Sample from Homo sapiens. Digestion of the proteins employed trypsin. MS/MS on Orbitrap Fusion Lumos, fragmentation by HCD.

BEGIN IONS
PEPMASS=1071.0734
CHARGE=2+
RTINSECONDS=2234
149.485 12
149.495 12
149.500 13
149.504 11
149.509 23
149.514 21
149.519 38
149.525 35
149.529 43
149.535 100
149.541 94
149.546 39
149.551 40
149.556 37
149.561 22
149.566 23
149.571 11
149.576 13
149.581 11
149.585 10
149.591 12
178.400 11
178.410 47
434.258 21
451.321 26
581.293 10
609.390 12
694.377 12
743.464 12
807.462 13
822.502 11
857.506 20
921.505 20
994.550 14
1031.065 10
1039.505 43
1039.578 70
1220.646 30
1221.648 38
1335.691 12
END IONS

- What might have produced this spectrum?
  [TMTpro]-EM[Oxidation]ILNPEGDVNSAK[TMTpro] - 99%

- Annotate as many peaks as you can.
  434.258 b1, 451.321 y1, 581.293 b2, 609.390 y3, 694.377 b3, 743.464 b4-CH4SO, 807.462 b4, 822.502 y5, 857.506 b5-CH4SO, 921.505 b5, 994.550 y7, 1220.646 y9, 1221.648 y9 isotope